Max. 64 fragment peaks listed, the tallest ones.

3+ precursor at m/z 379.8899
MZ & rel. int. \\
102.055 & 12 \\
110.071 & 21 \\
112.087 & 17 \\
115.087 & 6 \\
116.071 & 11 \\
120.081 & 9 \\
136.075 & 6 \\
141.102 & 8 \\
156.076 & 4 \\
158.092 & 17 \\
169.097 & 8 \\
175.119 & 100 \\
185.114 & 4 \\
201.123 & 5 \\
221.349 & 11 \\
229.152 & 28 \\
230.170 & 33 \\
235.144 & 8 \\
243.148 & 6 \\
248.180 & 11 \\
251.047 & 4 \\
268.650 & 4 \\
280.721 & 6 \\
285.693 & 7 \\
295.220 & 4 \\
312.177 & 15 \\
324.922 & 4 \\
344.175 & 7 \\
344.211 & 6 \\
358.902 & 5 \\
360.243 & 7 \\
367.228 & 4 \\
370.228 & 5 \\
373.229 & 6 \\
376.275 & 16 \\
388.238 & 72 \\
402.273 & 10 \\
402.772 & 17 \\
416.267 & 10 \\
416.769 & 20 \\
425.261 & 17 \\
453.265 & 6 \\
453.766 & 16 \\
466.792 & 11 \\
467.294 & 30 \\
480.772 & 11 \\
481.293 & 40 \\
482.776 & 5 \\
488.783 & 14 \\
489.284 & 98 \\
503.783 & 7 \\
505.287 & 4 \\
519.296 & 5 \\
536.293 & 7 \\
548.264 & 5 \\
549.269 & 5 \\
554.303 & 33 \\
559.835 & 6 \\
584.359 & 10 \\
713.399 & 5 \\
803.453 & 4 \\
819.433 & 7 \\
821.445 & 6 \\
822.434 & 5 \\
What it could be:
1. (tmt)-GTPVEIHR, probability 99%
PTMs: a TMT 6/10/11-plex tag on the N-terminus
Matched intensity: 41%
Bonds covered: 5 of 7
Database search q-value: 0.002
From protein: Nickel-dependent lactate racemase (larA, A0ABX6NJG7)
Residues: 145-152
Species: Oceanidesulfovibrio marinus
Observed mass: 1136.648 Da
Fragment annotation:
mz,ion
102.06,imm. E
110.07,imm. H
112.09,imm. R-NH3
158.09,y1-NH3
175.12,y1
230.17,whole tag
268.65,y4-H2O²⁺
312.18,y2
360.24,a2
370.23,b2-H2O
388.24,b2
425.26,y3
536.29,y4-H2O
554.30,y4
584.36,b4
713.40,b5

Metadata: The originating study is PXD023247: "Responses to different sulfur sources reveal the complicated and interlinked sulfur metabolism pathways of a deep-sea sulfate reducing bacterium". This one is from Oceanidesulfovibrio marinus. Sample details: run type: fraction series; strain: CS1; material: cells. The digesting enzyme was trypsin. Precursors were fragmented using HCD; instrument: Q Exactive Plus.